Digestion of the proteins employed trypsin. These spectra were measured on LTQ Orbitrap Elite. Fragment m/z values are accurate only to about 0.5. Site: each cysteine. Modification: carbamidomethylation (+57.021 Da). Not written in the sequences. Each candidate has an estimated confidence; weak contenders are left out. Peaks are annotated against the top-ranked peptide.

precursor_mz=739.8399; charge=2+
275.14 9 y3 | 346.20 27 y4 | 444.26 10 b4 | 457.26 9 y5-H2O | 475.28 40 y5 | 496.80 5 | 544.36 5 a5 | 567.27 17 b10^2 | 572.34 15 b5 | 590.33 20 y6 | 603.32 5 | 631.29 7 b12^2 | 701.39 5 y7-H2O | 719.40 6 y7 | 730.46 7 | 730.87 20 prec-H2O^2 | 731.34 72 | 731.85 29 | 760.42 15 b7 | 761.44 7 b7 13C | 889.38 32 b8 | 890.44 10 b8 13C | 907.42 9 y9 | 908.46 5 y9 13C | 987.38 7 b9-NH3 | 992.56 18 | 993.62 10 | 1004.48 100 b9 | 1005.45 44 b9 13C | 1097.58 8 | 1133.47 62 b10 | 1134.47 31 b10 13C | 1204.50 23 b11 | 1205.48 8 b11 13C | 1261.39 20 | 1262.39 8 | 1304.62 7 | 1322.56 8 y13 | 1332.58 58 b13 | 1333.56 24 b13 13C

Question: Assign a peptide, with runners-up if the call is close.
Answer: {"RGVMQGMEDEAGAK": 0.99}

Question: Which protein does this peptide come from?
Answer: Elongation factor G (fusA, A0A1E7YXP9), residues 634 to 647.

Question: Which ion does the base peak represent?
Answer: The identity of the m/z 1004.48 peak is b9: the first 9 residues (RGVMQGMED), charge 1+.

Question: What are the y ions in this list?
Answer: y3, y4, y5, y6, y7, y9 and y13.

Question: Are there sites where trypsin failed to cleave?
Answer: Yes, 1; the enzyme did not cut after R1.